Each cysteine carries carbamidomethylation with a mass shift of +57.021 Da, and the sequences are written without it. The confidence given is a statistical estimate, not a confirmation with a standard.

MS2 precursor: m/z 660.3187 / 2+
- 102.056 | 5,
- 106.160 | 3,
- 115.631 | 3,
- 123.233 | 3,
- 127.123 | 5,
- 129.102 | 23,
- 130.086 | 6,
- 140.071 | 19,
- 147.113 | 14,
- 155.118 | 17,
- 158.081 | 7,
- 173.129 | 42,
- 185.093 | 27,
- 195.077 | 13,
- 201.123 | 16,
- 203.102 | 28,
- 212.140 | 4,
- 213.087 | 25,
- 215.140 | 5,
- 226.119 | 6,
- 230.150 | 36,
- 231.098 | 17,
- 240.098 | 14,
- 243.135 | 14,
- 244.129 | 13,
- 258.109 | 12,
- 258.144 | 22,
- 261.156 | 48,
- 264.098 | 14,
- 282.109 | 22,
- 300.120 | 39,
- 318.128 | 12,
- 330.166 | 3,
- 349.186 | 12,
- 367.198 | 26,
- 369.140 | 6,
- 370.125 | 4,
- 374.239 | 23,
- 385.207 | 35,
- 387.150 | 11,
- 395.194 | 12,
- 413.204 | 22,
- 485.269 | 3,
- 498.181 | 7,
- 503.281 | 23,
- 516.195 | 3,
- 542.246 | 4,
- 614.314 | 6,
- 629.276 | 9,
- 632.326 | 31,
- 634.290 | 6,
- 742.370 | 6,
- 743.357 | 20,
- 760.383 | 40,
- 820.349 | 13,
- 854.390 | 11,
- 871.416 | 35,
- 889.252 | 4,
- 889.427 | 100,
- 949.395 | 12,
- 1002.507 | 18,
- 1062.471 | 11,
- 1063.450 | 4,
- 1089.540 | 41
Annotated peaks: 102.056 = a_1; 129.102 = y_1-H2O; 130.086 = y_1-NH3; 147.113 = y_1; 173.129 = internal SI-CO; 201.123 = internal SI; 203.102 = a_2; 213.087 = b_2-H2O; 215.140 = internal IE-CO; 231.098 = b_2; 240.098 = internal EQ-H2O; 243.135 = internal IE; 244.129 = y_2-NH3; 258.109 = internal EQ; 261.156 = y_2; 300.120 = b_3-H2O; 318.128 = b_3; 330.166 = internal SIE; 369.140 = internal EQE-H2O; 374.239 = y_3; 387.150 = internal EQE; 413.204 = b_4-H2O; 485.269 = y_4-H2O; 503.281 = y_4; 516.195 = internal EQEE; 542.246 = b_5-H2O; 614.314 = y_5-H2O; 632.326 = y_5; 742.370 = y_6-H2O; 743.357 = y_6-NH3; 760.383 = y_6; 871.416 = y_7-H2O; 889.427 = y_7; 1002.507 = y_8; 1089.540 = y_9
Likeliest peptide: ETSIEQEELNK
Estimated probability: 99%
Runners-up: none found
Molecular formula: C54H90N14O24; Monoisotopic mass: 1318.6252 Da; Intensity explained: 66%; Cleavages seen: 9 of 10

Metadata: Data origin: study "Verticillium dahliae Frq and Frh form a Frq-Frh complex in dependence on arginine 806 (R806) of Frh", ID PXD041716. Sample: Verticillium dahliae JR2. Sample conditions: strain: JR2; material: mycelium; medium: simulated xylem medium; time: 2 days; extract: GFP pull-down eluate. Digest: trypsin. Data were collected on Q Exactive HF. Where isotope peaks gave a fragment's charge, it was converted to its singly charged m/z.